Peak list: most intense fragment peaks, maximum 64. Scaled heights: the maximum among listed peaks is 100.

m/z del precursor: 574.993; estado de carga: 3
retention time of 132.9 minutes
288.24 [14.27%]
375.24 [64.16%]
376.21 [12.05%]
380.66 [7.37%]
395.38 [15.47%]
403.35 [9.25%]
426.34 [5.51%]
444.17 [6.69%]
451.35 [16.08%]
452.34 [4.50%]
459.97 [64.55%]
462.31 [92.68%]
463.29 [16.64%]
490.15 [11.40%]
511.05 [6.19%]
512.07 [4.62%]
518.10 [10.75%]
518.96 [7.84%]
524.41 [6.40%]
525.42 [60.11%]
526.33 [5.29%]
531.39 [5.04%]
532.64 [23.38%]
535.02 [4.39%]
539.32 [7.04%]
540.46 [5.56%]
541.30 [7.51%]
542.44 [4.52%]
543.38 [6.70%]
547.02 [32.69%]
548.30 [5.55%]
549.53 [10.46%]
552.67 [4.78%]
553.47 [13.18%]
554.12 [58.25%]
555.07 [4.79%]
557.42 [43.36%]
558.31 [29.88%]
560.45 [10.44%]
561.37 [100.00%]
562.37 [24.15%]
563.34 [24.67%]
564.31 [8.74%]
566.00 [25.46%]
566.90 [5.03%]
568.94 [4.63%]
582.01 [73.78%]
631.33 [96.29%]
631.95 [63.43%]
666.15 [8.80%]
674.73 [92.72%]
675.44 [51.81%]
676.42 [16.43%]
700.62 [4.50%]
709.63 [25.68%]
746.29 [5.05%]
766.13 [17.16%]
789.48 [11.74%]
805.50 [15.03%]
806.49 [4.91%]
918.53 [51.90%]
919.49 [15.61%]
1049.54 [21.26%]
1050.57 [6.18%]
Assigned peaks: 288.24 [y2] | 375.24 [y3] | 462.31 [y4] | 561.37 [y5] | 805.50 [y7] | 403.35 [y7^2] | 524.41 [y9^2] | 789.48 [b4] | 918.53 [b5] | 459.97 [b5^2] | 1049.54 [b6] | 525.42 [b6^2] | 582.01 [b7^2] | 631.33 [b8^2] | 674.73 [b9^2] | 543.38 [y5-H2O] | 709.63 [b10-H2O^2] | 766.13 [b11-H2O^2] | 376.21 [y3 isotope] | 463.29 [y4 isotope] | 562.37 [y5 isotope] | 806.49 [y7 isotope] | 919.49 [b5 isotope] | 1050.57 [b6 isotope]
Match: [+304.2071]-LEELEMLVSSLR
Confidence: very high
Alternative assignments: none found
Mods: a TMTpro tag on the N-terminus; Chemical formula: C69[13C]7H132N16[15N]2O24S; Calculated mass: 1721.9558 Da; Cleavages seen: 8 of 11; Neutral mass: 1721.957 Da; Residues whose order the peaks leave open: L1-E3, L11-R12

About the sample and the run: The specimen is from Rattus norvegicus. Experimental condition: material: neurointermediate lobe of pituitary; strain: Sprague Dawley; fraction: 12. Protease used: trypsin. Measured on Orbitrap Fusion Lumos (CID). Fragment masses are of low resolution, good to about 0.5 m/z.